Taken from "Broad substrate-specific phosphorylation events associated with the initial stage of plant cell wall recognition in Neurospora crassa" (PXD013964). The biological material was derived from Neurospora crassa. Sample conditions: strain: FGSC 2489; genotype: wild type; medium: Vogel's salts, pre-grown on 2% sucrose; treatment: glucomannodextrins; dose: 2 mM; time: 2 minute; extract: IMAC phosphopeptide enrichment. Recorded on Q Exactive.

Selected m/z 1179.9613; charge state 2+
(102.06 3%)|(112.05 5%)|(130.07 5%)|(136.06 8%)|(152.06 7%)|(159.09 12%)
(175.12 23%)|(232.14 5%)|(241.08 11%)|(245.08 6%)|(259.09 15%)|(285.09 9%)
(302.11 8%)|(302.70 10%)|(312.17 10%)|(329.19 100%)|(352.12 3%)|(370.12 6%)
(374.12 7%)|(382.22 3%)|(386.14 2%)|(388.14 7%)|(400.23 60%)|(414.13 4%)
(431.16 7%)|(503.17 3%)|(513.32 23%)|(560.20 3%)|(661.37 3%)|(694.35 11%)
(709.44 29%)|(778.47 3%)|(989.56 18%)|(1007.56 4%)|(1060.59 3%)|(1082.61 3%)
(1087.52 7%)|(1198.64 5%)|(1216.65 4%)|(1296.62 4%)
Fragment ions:
ion	m/z
y1	175.12
y2	232.14
y3	329.19
y4	400.23
y5	513.32
y7	709.44
y10	1087.52
b2	302.11
b3	431.16
b4	560.20
y3-17	312.17
y4-18	382.22
y10-98	989.56
y11-98	1060.59
int. EE-18	241.08
int. DE	245.08
int. EE	259.09
int. EEE-18	370.12
int. DEE	374.12
int. EEE	388.14
int. DEEE	503.17
immonium E	102.06
immonium W	159.09
Likeliest peptide: WDEEEEES(ph)SAPNS(ph)PVLAPGR
Estimated confidence: 0.55
Other contenders: WDEEEEESS(ph)APNS(ph)PVLAPGR, 0.45
The site of the modification is ambiguous.